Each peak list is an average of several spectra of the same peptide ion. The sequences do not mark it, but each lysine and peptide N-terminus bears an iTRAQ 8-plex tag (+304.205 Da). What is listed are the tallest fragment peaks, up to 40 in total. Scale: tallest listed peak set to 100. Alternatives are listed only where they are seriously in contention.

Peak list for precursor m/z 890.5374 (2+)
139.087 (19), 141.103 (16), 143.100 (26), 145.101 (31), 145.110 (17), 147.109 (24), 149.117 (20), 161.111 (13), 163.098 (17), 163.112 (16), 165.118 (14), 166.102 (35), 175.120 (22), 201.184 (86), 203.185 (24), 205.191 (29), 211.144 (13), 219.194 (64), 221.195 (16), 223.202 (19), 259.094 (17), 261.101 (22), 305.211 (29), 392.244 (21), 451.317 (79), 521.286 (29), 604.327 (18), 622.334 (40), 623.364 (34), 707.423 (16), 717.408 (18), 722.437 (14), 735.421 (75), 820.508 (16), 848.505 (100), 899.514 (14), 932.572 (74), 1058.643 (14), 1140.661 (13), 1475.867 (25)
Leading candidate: SETLLPLVGDK - 0.99
Mods: only the fixed ones
Molecular formula: C66[13C]14H138N18[15N]2O24
Share of listed intensity explained: 50%
Protein: Sulfite reductase [NADPH] flavoprotein alpha-component (cysJ, P38038)
Location: 338-348
Order not shown by the fragments: P6-L7, G9-D10
Annotated peaks:
internal LP	211.144
tag ion	305.211
b1	392.244
y1	451.317
b2	521.286
b3-H2O	604.327
b3	622.334
y3	623.364
a4	707.423
b4-H2O	717.408
y4	722.437
b4	735.421
a5	820.508
b5	848.505
y6	932.572
b7	1058.643

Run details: Species: Escherichia coli. Spectra were acquired by HCD fragmentation.